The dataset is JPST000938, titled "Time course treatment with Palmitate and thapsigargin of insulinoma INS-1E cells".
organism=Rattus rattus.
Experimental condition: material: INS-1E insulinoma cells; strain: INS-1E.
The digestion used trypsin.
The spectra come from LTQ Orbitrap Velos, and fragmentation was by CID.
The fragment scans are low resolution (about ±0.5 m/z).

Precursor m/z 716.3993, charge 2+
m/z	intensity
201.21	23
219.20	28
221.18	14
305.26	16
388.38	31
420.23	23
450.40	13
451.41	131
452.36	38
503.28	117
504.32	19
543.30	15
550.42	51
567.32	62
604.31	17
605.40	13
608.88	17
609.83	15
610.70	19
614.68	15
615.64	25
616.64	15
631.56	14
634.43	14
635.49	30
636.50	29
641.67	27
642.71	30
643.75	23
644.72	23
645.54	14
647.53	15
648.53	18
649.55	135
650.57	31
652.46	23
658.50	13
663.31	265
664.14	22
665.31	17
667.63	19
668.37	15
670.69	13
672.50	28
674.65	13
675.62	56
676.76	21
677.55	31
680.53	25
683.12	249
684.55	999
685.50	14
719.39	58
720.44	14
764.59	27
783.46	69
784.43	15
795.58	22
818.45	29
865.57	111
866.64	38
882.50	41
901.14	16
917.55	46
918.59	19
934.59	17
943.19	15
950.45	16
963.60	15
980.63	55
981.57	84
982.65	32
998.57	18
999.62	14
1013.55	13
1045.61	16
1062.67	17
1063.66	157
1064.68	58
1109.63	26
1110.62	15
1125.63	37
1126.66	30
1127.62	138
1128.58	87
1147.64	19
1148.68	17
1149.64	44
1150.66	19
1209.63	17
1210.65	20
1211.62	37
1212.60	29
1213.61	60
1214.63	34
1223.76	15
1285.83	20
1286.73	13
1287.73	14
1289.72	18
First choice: [iTRAQ8plex]-M[Oxidation]DTDVVK[iTRAQ8plex] (confidence 90%)
PTMs: an iTRAQ 8-plex tag on the N-terminus, oxidation on M1 and an iTRAQ 8-plex tag on K7; Chemical formula: C47[13C]14H106N14[15N]2O20S; Precursor mass error: -4.2 ppm; Cleavages seen: 6 of 6; Measured neutral mass: 1430.784 Da; Stretches of unproven order: none
Explained peaks: 451.41 is y1; 452.36 is b1; 550.42 is y2; 567.32 is b2; 649.55 is y3; 650.57 is y3 isotope; 764.59 is y4; 783.46 is b4; 784.43 is b4 isotope; 865.57 is y5; 866.64 is y5 isotope; 882.50 is b5; 980.63 is y6; 981.57 is b6; 982.65 is b6 isotope